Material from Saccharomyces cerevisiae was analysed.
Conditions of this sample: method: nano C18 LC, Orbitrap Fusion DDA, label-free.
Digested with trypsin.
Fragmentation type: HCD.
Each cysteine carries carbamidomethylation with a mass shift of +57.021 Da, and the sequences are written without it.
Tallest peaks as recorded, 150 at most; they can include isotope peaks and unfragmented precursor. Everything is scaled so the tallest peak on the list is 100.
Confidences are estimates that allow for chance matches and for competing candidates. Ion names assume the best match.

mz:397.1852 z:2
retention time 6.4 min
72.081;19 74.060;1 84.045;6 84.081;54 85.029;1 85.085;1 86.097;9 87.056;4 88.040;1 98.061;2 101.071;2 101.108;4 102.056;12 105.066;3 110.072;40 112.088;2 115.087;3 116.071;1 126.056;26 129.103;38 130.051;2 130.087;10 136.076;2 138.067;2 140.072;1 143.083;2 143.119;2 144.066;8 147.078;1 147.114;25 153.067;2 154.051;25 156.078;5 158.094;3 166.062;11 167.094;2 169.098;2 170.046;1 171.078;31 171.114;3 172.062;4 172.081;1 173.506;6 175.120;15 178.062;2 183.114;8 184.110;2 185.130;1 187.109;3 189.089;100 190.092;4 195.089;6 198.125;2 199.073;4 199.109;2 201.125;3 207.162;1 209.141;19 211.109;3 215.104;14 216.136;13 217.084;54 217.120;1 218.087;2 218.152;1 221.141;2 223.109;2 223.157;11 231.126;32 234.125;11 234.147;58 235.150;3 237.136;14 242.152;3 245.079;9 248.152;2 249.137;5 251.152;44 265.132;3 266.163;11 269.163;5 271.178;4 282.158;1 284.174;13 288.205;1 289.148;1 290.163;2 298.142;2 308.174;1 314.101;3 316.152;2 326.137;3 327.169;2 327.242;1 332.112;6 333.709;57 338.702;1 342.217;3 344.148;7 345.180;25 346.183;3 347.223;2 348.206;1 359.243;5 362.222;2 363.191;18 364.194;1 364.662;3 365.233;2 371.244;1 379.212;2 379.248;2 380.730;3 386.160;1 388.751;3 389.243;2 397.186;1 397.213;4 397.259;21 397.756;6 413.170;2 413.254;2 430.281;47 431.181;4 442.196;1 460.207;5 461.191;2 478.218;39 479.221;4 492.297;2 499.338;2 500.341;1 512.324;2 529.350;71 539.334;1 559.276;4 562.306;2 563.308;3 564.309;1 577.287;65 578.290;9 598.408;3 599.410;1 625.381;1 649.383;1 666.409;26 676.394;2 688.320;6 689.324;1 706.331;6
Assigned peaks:
72.081  Imm-V
84.045  Imm-E-H2O
84.081  Imm-K-NH3
85.085  Imm-K-NH3 iso1
88.040  Imm-D
101.108  Imm-K
102.056  Imm-E
129.103  y1-H2O
130.087  y1-NH3
147.114  y1
189.089  a2
190.092  a2 iso1
199.073  b2-H2O
216.136  y2-H2O
217.084  b2
217.120  y2-NH3
218.087  b2 iso1
234.147  y2
235.150  y2 iso1
289.148  y5++
298.142  b3-H2O
314.101  internal-DES-H2O
316.152  b3
326.137  internal-EVD-H2O
332.112  internal-DES
344.148  internal-EVD
345.180  y3-H2O
346.183  y3-H2O iso1
363.191  y3
364.194  y3 iso1
397.186  precursor++
413.170  b4-H2O
431.181  b4
460.207  y4-H2O
461.191  y4-NH3
478.218  y4
479.221  y4 iso1
559.276  y5-H2O
577.287  y5
578.290  y5 iso1
688.320  y6-H2O
689.324  y6-H2O iso1
706.331  y6
Candidates, best first: {"SEVDESK": "99%"}
Modifications: none | Elemental formula: C31H52N8O16 | Monoisotopic mass: 792.3501 Da | Intensity explained: 45% | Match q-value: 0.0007 | Protein match: SEC14 cytosolic factor (SEC14, P24280) | Measured neutral mass: 792.356 Da | Stretches of unproven order: none
Probably co-isolated: KHVAALR, charge 2, m/z 397.76; its peaks: y1 175.120, b2 266.163, y2 288.205, y3 359.243, b3 365.233, y4 430.281, y5 529.350, y6 666.409